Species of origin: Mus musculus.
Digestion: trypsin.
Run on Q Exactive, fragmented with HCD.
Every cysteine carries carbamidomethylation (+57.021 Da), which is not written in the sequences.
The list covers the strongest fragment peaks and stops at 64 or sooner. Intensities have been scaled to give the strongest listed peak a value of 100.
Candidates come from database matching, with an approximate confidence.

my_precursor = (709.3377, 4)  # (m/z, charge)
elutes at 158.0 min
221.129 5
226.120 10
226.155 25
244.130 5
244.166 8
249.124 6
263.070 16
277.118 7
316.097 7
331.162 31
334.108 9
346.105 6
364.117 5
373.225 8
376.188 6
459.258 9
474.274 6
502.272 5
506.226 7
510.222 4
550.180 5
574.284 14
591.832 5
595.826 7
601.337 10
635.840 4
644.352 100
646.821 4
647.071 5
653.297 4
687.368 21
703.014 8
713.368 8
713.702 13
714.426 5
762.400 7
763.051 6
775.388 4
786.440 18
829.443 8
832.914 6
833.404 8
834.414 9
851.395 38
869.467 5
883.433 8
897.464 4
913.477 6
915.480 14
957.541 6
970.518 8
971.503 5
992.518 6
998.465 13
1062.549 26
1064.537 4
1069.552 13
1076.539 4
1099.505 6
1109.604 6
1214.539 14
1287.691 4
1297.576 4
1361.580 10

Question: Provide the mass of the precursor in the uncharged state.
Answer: 2833.322 Da. Working: subtract the proton mass 1.00728 from the m/z, then multiply by 4.

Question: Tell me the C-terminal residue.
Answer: Serine [S].

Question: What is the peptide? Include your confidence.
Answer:
1. GEM(ox)DTFPTFKFDDPKFEVIDKPQS	99%

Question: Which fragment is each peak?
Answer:
221.129: y4-H2O++
226.120: PQ internal
226.155: PK internal
244.130: DK internal
249.124: TF internal
263.070: M(ox)D internal
277.118: FE internal
316.097: b3-H2O
331.162: y3
334.108: b3
346.105: M(ox)DT-H2O internal
364.117: M(ox)DT internal
373.225: PKF internal
376.188: FEV internal
459.258: y4
474.274: PTFK internal
506.226: KFDD internal
550.180: b5
574.284: y5
595.826: y10++
601.337: PKFEV internal
635.840: y11-NH3++
644.352: y11++
687.368: y6
713.368: y18+++
713.702: y18+++ iso1
786.440: y7
832.914: y14++
834.414: y21+++
883.433: y22+++
897.464: y8-H2O
915.480: y8
1062.549: y9
1069.552: y18++
1287.691: y11

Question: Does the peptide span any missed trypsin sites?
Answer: The count is 2, after K10 and K15.